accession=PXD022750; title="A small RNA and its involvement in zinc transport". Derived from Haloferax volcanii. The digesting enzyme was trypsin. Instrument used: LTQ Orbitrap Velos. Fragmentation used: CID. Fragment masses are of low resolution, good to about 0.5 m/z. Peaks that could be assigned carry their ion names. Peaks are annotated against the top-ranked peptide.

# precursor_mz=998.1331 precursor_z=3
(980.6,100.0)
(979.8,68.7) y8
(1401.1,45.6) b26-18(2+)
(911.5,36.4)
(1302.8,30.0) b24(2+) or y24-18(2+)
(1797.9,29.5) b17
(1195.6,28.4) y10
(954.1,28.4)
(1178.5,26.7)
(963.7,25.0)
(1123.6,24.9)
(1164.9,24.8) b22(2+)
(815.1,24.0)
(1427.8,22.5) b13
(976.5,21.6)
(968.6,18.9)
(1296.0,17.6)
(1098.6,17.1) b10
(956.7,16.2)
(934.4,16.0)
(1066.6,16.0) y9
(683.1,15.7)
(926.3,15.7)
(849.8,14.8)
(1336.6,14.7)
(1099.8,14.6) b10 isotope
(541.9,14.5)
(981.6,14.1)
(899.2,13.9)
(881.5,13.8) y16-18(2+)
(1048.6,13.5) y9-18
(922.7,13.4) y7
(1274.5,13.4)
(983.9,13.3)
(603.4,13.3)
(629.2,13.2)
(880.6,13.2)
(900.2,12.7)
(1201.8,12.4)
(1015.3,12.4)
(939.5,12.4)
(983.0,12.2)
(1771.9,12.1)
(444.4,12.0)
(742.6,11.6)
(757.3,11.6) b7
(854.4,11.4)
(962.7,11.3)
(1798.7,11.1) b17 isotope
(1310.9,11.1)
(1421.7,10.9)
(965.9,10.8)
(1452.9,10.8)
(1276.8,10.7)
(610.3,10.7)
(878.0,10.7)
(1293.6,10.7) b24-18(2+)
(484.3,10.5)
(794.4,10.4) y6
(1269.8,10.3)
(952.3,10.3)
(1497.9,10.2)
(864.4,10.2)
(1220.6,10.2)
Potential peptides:
1) IEQGDDVEIVDDVAEAVESGQEEFTIR, probability 90%
Modified residues: none | Formula: C126H198N32O52 | Monoisotopic mass: 2991.3833 Da | Error: -1.9 ppm | Cleavages seen: 9 of 26 | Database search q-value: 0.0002 | Protein: Aconitate hydratase (JK351_12375, A0A8T5CD12) | Residues: 585-611 | Precursor neutral mass: 2991.377 Da | Residues the ladder does not order: I1-V7, E8-V10, D11-V13, A14-V17, E23-R27